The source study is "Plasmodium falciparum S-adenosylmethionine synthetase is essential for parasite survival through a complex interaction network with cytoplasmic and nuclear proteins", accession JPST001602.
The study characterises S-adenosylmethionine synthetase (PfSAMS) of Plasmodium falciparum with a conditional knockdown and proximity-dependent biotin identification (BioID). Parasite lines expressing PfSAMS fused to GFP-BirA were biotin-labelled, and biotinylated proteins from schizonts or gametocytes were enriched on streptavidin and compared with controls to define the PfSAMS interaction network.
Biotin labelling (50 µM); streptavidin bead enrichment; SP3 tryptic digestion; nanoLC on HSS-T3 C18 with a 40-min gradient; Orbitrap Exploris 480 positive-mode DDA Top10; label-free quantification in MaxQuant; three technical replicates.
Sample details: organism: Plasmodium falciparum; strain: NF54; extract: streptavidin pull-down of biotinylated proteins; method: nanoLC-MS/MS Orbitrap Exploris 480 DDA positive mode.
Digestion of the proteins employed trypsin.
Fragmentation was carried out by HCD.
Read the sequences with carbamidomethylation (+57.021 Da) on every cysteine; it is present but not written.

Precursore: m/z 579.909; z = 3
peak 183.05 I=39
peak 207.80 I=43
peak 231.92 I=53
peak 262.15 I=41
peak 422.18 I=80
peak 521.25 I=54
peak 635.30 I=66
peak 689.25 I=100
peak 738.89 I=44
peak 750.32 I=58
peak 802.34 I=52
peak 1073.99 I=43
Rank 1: YDHSDALGEDNVCSR (0.99)
Formula: C69H104N22O29S
Calculated monoisotopic mass: 1736.7060 Da
Intensity explained: 67%
Backbone bonds with an ion: 7 of 14
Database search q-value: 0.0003
Observed mass: 1736.705 Da
Residues whose order the peaks leave open: Y1-A6, G8-E9, S14-R15
What each peak is:
peak 183.05 I=39 [?]
peak 207.80 I=43 [?]
peak 231.92 I=53 [?]
peak 262.15 I=41 [y2+]
peak 422.18 I=80 [y3+]
peak 521.25 I=54 [y4+]
peak 635.30 I=66 [y5+]
peak 689.25 I=100 [b6+]
peak 738.89 I=44 [?]
peak 750.32 I=58 [y6+]
peak 802.34 I=52 [b7+]
peak 1073.99 I=43 [?]